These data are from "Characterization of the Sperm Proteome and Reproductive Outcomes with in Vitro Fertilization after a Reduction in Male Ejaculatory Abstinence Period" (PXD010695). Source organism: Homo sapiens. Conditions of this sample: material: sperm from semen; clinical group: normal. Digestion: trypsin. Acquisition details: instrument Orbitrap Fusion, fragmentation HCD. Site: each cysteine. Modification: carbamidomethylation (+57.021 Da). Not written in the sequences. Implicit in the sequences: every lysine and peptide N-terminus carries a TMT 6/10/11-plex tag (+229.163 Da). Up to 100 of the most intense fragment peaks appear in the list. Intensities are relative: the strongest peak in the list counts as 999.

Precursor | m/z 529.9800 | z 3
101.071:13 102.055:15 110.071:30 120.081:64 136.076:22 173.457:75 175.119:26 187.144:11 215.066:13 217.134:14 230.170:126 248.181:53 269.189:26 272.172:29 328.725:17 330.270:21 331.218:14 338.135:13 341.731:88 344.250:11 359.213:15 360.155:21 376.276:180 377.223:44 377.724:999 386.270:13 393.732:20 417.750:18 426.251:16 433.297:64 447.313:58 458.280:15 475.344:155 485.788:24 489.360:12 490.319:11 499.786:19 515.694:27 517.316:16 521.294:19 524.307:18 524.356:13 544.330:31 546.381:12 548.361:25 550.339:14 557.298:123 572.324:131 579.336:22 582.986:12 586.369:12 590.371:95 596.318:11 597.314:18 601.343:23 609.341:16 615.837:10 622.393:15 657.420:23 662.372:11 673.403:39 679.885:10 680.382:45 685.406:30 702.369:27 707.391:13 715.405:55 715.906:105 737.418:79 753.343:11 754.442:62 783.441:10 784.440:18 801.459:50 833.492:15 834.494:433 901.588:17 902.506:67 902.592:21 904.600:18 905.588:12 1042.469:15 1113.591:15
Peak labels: {"377.724": "b5++", "834.494": "y5", "376.276": "y1", "475.344": "y2", "230.170": "tag ion", "557.298": "b8++", "590.371": "y3", "737.418": "b5-NH3", "120.081": "F immonium", "754.442": "b5", "360.155": "int. DPF", "499.786": "b7++", "524.307": "precursor-NH3+++", "417.750": "y5++", "426.251": "b6++", "622.393": "b4-NH3", "1113.591": "b8", "386.270": "b1"}
Best hit: RPVGDPFDVK (prob. 99%)
Mods: only the fixed ones
Monoisotopic mass: 1586.9186 Da
Backbone bonds with an ion: 6 of 9
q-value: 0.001
From protein: Retinaldehyde dehydrogenase 3 (ALDH1A3, P47895)
Protein's organism: Homo sapiens
Residues whose order the peaks leave open: P2-D5